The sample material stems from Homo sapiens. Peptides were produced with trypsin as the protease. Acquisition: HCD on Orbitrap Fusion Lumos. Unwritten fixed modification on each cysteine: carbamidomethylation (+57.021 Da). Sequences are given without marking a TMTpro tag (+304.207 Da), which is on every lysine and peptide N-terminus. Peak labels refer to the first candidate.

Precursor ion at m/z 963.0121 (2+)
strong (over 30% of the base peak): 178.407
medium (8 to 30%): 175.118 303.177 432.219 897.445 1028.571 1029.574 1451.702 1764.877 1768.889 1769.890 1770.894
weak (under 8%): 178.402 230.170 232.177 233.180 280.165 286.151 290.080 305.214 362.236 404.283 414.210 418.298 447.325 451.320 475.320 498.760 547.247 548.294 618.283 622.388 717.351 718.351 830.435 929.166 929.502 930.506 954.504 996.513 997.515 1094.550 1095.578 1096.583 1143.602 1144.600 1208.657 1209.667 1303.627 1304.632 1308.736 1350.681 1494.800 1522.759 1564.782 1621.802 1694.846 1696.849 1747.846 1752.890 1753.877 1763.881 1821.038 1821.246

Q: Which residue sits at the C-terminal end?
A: Arginine, R.

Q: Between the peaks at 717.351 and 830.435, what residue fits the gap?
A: The difference is 113.084, which corresponds to leucine or isoleucine (L/I), residue mass 113.084.

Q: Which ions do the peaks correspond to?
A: {"175.118": "y1 +R", "303.177": "y2 +Q", "432.219": "y3 +E", "547.247": "y4 +D", "618.283": "y5 +A", "717.351": "y6 +V", "830.435": "y7 +L", "929.502": "y8 +V", "1028.571": "y9 +V", "1143.602": "y10 +D", "1303.627": "y11 +C", "362.236": "b1 +G", "475.320": "b2 +L", "622.388": "b3 +F", "897.445": "b5 +CD", "996.513": "b6 +V", "1095.578": "b7 +V", "1208.657": "b8 +L", "286.151": "y2-NH3", "414.210": "y3-H2O", "447.325": "a2", "305.214": "whole tag", "930.506": "y8 iso1", "997.515": "b6 iso1", "1096.583": "b7 iso1"}

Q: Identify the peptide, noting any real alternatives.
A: GLFCDVVLVADEQR
Certainty: confident